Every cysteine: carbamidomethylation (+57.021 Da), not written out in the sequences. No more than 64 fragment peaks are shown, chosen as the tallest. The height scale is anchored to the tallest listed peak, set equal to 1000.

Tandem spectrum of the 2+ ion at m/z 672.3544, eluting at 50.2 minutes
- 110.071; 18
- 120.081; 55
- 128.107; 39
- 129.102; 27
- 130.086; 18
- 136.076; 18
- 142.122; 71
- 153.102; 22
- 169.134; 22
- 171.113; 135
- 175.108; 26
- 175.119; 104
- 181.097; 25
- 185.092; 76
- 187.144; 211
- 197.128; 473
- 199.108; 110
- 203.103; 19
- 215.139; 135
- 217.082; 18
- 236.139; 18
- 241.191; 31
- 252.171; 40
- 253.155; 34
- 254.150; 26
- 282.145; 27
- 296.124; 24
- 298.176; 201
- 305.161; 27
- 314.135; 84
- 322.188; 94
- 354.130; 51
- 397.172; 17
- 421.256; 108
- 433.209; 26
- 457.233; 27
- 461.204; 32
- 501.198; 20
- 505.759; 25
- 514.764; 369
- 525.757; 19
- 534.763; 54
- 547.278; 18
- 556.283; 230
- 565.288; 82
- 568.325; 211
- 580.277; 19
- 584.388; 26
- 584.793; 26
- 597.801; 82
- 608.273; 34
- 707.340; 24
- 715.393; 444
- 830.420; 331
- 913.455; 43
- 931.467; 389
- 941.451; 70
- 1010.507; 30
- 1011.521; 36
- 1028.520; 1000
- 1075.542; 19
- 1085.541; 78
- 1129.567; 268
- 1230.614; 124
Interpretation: ITTPTDFFVFR, probability 99%
Formula: C65H94N14O17
Calculated monoisotopic mass: 1342.6921 Da
Bond coverage: 10 of 10
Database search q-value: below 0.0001
Precursor neutral mass: 1342.694 Da
Order not shown by the fragments: none
Peak annotations:
- 110.071; 18 "unassigned"
- 120.081; 55 "imm. F"
- 128.107; 39 "unassigned"
- 129.102; 27 "unassigned"
- 130.086; 18 "unassigned"
- 136.076; 18 "unassigned"
- 142.122; 71 "unassigned"
- 153.102; 22 "unassigned"
- 169.134; 22 "unassigned"
- 171.113; 135 "int TP-CO"
- 175.108; 26 "int TT-CO"
- 175.119; 104 "y1"
- 181.097; 25 "int TP-H2O"
- 185.092; 76 "int TT-H2O"
- 187.144; 211 "a2"
- 197.128; 473 "b2-H2O"
- 199.108; 110 "int TP"
- 203.103; 19 "int TT"
- 215.139; 135 "b2"
- 217.082; 18 "int TD"
- 236.139; 18 "unassigned"
- 241.191; 31 "unassigned"
- 252.171; 40 "unassigned"
- 253.155; 34 "unassigned"
- 254.150; 26 "unassigned"
- 282.145; 27 "unassigned"
- 296.124; 24 "int PTD-H2O"
- 298.176; 201 "b3-H2O"
- 305.161; 27 "y2-NH3"
- 314.135; 84 "int PTD"
- 322.188; 94 "y2"
- 354.130; 51 "unassigned"
- 397.172; 17 "unassigned"
- 421.256; 108 "y3"
- 433.209; 26 "unassigned"
- 457.233; 27 "y7-H2O++"
- 461.204; 32 "int PTDF"
- 501.198; 20 "unassigned"
- 505.759; 25 "y8-H2O++"
- 514.764; 369 "y8++"
- 525.757; 19 "unassigned"
- 534.763; 54 "unassigned"
- 547.278; 18 "unassigned"
- 556.283; 230 "y9-H2O++"
- 565.288; 82 "y9++"
- 568.325; 211 "y4"
- 580.277; 19 "unassigned"
- 584.388; 26 "unassigned"
- 584.793; 26 "unassigned"
- 597.801; 82 "unassigned"
- 608.273; 34 "int PTDFF"
- 707.340; 24 "int PTDFFV"
- 715.393; 444 "y5"
- 830.420; 331 "y6"
- 913.455; 43 "y7-H2O"
- 931.467; 389 "y7"
- 941.451; 70 "unassigned"
- 1010.507; 30 "y8-H2O"
- 1011.521; 36 "unassigned"
- 1028.520; 1000 "y8"
- 1075.542; 19 "unassigned"
- 1085.541; 78 "unassigned"
- 1129.567; 268 "y9"
- 1230.614; 124 "y10"

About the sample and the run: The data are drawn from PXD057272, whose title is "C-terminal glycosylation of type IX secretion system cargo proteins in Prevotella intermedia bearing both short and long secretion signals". The sample is from Prevotella intermedia ATCC 25611 = DSM 20706. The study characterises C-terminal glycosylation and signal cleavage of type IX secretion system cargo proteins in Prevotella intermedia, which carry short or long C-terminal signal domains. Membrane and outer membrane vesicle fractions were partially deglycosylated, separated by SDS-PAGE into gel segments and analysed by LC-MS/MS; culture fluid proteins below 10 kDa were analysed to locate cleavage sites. Anaerobic culture 24 h; membrane, vesicle and culture fluid fractions; partial TFMS deglycosylation; SDS-PAGE into 12 gel segments, in-gel trypsin digestion; nanoLC-MS/MS on Orbitrap Fusion Lumos with FAIMS (-25/-45 V), HCD and targeted CID. Experimental condition: strain: ATCC 25611; medium: brain-heart infusion and tryptic soy broth with hemin, vitamin K and cysteine; time: 24 h growth. For digestion, trypsin was used. Instrument for these spectra: Orbitrap Fusion Lumos.